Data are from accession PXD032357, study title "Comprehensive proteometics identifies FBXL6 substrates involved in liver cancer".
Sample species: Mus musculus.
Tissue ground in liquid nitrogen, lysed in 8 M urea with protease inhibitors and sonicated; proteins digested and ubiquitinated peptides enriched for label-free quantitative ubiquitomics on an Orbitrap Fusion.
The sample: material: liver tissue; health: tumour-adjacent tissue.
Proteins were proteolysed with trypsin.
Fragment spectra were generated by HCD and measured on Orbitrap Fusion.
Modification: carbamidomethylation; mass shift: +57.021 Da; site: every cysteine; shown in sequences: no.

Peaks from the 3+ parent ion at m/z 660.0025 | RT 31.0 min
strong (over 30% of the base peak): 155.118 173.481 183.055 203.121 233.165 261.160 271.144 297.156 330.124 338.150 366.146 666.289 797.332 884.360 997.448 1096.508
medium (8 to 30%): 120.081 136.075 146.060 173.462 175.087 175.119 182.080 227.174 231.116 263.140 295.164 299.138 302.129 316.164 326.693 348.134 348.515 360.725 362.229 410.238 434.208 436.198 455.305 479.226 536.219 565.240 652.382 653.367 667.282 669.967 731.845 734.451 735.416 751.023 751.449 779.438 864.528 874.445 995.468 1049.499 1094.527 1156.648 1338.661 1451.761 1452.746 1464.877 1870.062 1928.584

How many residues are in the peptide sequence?
Residues: 16.

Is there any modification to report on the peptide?
Yep: a diglycine remnant of ubiquitin on K7.

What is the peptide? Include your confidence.
VMPAQLK[GG]VLSMTETCR
Estimated confidence: 99%
Alternatives: none

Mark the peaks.
175.119 y(1), 203.121 a(2), 231.116 b(2), 297.156 internal-PAQ, 410.238 internal-PAQL, 436.198 y(3), 565.240 y(4), 652.382 internal-PAQLK[GG], 666.289 y(5), 751.449 internal-PAQLK[GG]V, 797.332 y(6), 874.445 y(14) 2+, 884.360 y(7), 997.448 y(8), 1096.508 y(9), 1338.661 y(10)

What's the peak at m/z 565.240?
The ion y(4) accounts for m/z 565.240: the last 4 residues (ETCR), charge 1+.

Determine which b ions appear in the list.
b2.